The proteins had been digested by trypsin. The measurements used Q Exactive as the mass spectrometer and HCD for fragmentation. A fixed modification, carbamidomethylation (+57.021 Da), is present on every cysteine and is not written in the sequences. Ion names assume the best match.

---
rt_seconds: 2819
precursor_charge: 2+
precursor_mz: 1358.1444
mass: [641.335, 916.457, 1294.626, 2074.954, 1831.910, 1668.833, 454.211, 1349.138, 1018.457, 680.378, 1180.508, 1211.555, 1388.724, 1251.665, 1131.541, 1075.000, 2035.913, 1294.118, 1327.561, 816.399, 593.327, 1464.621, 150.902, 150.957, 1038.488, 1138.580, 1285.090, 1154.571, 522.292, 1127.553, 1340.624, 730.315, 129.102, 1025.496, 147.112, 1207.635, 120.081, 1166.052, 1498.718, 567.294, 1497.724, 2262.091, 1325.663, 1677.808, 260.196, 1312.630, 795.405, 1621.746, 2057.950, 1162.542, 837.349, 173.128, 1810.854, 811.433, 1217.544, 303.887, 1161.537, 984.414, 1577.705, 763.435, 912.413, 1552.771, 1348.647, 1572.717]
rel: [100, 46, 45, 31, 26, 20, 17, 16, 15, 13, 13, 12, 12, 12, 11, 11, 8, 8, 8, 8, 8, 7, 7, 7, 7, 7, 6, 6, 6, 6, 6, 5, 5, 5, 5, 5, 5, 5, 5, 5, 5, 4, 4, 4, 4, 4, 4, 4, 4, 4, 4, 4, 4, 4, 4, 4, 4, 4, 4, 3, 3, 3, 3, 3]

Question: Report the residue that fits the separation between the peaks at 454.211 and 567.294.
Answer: The observed gap, 113.083, agrees with the residue mass of leucine or isoleucine (L/I), 113.084.

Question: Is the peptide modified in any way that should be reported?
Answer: No modifications to list.

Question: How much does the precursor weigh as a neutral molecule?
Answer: It is 2714.274 Da, since (m/z − 1.00728) × 2 gives that value.

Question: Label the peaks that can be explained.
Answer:
641.335,b6
2074.954,y17
454.211,y3
1349.138,p-H2O++
1018.457,b18++
680.378,y5
1211.555,b21++
1388.724,b13
1251.665,b12
1131.541,b20++
1075.000,b19++
2035.913,b18
1327.561,y10
1464.621,y11
1038.488,y8
1138.580,b11
1285.090,b22++
129.102,y1-H2O
1025.496,b10
147.112,y1
120.081,immonium F
567.294,y4
2262.091,b20
1677.808,b15
795.405,b8
1577.705,y12

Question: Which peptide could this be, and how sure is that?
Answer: IAGRQDPGTELLHCENEDLICFK (99%)

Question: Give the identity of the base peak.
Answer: At m/z 641.335: b6, corresponding to the first 6 residues (IAGRQD), charge 1+.

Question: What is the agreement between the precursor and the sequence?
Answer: Calculation gives m/z 1358.1469, hence an error of -1.8 ppm.